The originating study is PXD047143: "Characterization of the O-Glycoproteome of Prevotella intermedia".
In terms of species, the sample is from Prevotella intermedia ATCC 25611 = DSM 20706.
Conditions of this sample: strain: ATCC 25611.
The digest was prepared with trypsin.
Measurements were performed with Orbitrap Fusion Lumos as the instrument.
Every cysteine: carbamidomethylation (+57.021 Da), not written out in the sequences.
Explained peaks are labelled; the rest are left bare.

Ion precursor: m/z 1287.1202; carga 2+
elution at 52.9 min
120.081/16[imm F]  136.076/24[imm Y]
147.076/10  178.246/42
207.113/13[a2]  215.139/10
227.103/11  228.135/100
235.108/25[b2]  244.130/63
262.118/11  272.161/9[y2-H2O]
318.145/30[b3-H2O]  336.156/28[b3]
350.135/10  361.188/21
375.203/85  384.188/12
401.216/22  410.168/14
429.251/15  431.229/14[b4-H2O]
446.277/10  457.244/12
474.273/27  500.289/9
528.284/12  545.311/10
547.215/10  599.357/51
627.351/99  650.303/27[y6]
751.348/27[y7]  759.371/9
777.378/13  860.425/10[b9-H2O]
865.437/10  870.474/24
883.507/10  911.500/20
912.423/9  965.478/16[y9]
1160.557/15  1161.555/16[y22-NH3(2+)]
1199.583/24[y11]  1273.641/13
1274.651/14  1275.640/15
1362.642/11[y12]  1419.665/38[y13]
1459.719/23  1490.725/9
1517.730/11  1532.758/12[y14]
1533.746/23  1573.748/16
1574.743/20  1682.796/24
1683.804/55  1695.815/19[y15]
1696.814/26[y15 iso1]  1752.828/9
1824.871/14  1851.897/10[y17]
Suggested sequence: AYTIGSEGVYIGYSFTLTSASDE[+14.0157]K
ID confidence: 40%
Precursor neutral mass: 2572.226 Da